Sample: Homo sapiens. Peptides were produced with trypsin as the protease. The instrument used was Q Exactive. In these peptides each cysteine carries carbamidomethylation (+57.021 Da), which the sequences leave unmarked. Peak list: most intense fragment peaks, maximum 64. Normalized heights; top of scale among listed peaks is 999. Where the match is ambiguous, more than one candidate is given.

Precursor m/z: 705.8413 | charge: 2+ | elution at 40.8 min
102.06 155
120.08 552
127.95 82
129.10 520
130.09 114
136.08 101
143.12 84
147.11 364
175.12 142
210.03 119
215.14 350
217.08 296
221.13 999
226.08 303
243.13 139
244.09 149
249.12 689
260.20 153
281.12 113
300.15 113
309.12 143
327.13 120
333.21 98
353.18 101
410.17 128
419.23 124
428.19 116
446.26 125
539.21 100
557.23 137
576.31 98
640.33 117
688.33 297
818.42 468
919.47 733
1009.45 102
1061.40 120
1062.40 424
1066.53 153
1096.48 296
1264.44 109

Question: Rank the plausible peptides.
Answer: ENTFTIENESVK (confidence 0.99)

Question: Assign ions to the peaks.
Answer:
147.11 → y1
333.21 → y3
576.31 → y5
353.18 → y6++
818.42 → y7
919.47 → y8
1066.53 → y9
244.09 → b2
129.10 → y1-H2O
130.09 → y1-NH3
226.08 → b2-H2O
327.13 → b3-H2O
688.33 → b6-H2O
102.06 → a1
120.08 → imm(F)